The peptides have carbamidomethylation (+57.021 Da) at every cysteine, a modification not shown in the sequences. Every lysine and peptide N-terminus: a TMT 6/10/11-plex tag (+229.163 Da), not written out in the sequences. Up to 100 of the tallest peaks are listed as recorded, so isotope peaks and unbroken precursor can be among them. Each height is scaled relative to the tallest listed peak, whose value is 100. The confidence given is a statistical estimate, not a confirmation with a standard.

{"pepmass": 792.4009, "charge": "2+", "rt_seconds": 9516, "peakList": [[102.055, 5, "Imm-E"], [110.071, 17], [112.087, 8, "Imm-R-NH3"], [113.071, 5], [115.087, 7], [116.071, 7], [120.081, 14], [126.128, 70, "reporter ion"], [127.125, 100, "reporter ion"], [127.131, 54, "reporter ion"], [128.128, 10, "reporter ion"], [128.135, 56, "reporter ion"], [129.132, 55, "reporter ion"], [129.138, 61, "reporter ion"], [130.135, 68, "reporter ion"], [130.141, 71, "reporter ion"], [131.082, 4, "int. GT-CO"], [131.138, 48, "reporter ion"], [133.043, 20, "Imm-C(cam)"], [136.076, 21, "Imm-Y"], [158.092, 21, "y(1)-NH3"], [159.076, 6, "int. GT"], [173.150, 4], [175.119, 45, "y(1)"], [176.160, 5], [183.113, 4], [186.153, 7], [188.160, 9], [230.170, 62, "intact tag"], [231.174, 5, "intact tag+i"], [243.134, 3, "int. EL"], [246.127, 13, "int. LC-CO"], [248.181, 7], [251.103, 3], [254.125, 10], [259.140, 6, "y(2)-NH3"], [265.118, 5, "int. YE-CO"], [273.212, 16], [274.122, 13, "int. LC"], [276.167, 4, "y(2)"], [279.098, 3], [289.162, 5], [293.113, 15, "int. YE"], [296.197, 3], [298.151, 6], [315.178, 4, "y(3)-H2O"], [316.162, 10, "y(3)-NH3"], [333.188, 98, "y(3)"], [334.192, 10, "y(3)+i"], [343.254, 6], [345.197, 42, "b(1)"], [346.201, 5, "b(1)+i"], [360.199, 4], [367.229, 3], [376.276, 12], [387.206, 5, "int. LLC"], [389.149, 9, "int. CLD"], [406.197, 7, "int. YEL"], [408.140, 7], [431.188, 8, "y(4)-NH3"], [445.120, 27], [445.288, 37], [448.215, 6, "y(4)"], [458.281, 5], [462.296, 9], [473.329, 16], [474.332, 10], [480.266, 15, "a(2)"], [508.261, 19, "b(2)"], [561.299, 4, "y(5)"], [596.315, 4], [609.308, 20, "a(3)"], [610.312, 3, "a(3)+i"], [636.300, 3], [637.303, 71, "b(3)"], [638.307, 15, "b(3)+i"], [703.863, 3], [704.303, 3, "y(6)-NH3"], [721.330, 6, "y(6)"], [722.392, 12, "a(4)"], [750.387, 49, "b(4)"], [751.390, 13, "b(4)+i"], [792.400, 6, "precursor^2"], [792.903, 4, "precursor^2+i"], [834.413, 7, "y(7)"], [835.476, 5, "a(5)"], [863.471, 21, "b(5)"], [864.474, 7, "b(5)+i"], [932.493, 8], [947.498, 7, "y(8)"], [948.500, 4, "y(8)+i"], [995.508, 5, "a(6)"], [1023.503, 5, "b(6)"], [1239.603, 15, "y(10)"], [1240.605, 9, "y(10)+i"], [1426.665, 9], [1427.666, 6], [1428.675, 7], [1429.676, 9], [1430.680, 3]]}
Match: DYELLCLDGTR
Confidence: 99%
Next best: none in contention
Theoretical neutral mass: 1582.7864 Da
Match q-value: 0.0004
Species: Homo sapiens
Neutral mass: 1582.787 Da
Residues the ladder does not order: none

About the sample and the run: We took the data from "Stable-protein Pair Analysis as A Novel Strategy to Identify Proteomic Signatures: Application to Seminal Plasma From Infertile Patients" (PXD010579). Sample species: Homo sapiens. Conditions of this sample: material: seminal plasma. Digestion enzyme: trypsin. Instrument = LTQ Orbitrap Velos; fragmentation = HCD.